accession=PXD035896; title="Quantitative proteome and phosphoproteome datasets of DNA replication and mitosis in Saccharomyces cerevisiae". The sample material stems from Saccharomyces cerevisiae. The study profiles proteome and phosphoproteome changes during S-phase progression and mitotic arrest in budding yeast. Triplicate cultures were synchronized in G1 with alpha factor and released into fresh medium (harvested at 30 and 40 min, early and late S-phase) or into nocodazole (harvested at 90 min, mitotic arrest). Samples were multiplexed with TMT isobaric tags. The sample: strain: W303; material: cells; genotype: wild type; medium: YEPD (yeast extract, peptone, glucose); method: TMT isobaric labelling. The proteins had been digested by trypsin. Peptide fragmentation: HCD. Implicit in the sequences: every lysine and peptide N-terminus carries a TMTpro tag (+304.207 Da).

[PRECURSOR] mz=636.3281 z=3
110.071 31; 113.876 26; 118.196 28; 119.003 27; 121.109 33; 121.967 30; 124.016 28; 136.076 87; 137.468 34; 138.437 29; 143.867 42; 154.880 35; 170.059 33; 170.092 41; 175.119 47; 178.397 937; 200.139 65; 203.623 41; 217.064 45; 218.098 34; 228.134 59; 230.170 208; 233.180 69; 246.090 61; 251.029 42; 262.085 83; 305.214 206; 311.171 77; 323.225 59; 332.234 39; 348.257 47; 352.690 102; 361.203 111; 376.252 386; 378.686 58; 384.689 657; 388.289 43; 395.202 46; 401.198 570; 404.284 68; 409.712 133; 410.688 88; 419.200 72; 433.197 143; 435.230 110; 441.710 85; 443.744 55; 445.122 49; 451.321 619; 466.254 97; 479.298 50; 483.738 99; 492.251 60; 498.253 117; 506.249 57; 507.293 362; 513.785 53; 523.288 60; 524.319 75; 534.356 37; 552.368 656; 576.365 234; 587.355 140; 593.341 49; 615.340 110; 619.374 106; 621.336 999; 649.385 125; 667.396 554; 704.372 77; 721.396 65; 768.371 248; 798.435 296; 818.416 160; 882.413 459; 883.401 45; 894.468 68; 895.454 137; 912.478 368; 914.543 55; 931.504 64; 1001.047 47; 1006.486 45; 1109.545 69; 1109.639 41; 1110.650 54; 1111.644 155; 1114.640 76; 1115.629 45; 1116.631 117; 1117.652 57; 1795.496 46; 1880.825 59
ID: AMNM(+15.99)NLNMDTK (secure)
Mods: oxidation on M4
Formula: C66[13C]14H137N17[15N]4O25S3
Theoretical neutral mass: 1905.9608 Da
Cleavages seen: 10 of 10
Organism: Saccharomyces cerevisiae
Assigned peaks: internal-NL-28 at 200.139, internal-MN-28 at 218.098, internal-NL at 228.134, internal-MN at 246.090, internal-NM(+15.99) at 262.085, tag ion at 305.214, a1 at 348.257, b1 at 376.252, y1 at 451.321, a2 at 479.298, b2 at 507.293, y2-18 at 534.356, y2 at 552.368, a3 at 593.341, b3 at 621.336, y3-18 at 649.385, y3 at 667.396, b4-64 at 704.372, b4 at 768.371, y4 at 798.435, b5-64 at 818.416, b5 at 882.413, y5-18 at 894.468, y5-17 at 895.454, y5 at 912.478, b6-64 at 931.504, b7 at 1109.545